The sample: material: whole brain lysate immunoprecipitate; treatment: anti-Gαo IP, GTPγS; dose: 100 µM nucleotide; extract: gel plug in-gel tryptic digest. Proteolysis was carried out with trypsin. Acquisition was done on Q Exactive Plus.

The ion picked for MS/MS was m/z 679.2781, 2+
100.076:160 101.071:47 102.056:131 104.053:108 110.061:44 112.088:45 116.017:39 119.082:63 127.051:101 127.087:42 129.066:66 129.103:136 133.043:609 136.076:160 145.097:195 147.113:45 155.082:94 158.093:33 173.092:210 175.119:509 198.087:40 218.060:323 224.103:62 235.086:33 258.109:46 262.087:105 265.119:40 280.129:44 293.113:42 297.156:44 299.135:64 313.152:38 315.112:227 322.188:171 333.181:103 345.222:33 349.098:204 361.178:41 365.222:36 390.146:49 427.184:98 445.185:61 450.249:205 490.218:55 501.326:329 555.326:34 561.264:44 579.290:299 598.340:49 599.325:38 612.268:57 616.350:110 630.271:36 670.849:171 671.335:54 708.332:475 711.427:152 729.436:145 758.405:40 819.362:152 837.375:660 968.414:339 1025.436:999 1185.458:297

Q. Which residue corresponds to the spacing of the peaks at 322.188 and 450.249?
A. The residue mass of glutamine (Q) is 128.059, which matches the gap of 128.061.

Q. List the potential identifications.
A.
#1 ATC[Carbamidomethyl]GMEEEQFR (confidence 99%)

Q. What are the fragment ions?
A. immonium Q (101.071), immonium E (102.056), immonium M (104.053), immonium R-NH3 (112.088), immonium C(cam) (133.043), a2 (145.097), b2-H2O (155.082), y1-NH3 (158.093), b2 (173.092), y1 (175.119), internal C[Carbamidomethyl]G (218.060), internal EQ (258.109), internal TC[Carbamidomethyl] (262.087), b3-H2O (315.112), y2 (322.188), internal C[Carbamidomethyl]GM (349.098), b4 (390.146), y3 (450.249), y4 (579.290), y5 (708.332), y6-H2O (819.362), y6 (837.375), y7 (968.414), y8 (1025.436), y9 (1185.458)

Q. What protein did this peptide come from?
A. Dedicator of cytokinesis protein 3 (Dock3, Q8CIQ7), residues 746 to 756.